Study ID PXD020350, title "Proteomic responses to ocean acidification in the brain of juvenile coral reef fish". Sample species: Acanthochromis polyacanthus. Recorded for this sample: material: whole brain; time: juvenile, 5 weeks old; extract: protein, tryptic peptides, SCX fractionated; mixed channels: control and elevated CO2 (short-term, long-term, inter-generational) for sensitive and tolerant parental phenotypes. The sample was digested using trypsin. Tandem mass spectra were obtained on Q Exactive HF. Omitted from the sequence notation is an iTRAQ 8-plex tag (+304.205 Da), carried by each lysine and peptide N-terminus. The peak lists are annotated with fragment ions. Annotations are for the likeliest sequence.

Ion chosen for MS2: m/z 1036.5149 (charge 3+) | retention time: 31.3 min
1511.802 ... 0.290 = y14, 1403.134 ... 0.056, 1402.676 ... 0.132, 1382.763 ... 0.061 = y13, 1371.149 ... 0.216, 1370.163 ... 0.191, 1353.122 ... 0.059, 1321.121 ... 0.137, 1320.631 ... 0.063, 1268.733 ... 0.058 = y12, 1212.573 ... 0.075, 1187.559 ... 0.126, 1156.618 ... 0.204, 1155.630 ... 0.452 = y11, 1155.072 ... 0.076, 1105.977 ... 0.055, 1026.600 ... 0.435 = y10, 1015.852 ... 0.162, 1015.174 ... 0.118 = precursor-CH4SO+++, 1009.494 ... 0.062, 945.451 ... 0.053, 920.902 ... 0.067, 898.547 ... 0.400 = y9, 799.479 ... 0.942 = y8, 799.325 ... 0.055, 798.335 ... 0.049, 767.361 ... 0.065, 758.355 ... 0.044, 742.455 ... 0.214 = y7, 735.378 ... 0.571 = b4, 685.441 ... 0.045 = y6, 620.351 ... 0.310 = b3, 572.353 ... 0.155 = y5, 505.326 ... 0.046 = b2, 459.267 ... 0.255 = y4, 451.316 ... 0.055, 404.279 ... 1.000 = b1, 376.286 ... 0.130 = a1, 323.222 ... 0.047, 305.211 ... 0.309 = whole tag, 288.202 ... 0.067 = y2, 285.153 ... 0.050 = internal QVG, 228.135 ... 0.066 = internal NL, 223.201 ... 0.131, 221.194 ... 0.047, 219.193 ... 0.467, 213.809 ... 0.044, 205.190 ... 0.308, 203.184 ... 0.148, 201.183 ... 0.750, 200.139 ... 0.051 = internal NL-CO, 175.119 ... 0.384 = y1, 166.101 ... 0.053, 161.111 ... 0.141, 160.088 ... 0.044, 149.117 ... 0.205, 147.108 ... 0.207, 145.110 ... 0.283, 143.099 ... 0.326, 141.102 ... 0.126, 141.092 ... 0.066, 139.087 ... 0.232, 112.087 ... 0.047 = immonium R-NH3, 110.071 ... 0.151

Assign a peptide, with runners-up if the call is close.
VTDDARENEM(+15.99)DENLEQVGGIIGNLR (99%)